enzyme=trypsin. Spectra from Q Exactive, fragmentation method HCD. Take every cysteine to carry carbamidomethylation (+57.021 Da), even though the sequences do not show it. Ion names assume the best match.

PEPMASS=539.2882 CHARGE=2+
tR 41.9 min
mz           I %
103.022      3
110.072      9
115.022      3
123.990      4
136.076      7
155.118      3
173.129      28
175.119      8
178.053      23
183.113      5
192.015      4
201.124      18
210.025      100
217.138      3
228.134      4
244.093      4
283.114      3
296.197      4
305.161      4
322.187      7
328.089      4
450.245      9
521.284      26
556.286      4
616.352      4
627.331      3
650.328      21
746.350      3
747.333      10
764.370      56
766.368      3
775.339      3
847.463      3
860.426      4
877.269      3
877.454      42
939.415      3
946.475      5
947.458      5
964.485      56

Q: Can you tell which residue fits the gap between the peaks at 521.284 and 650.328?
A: The observed gap, 129.044, agrees with the residue mass of glutamate (E), 129.043.

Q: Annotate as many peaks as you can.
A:
- 173.129: a2
- 175.119: y1
- 183.113: b2-H2O
- 201.124: b2
- 228.134: internal-LN
- 244.093: internal-NE
- 296.197: b3-H2O
- 305.161: y2-NH3
- 322.187: y2
- 450.245: y3
- 521.284: y4
- 650.328: y5
- 764.370: y6
- 860.426: y7-NH3
- 877.454: y7
- 946.475: y8-H2O
- 947.458: y8-NH3
- 964.485: y8

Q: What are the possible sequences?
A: ISLNEAQFR
Assignment confidence: 0.99

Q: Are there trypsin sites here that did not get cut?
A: Missed cleavages: none.

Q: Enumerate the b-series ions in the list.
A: b2.

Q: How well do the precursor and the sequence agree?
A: Referenced to the computed m/z of 539.2880, the error is +0.4 ppm.

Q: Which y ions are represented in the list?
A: y1, y2, y3, y4, y5, y6, y7 and y8.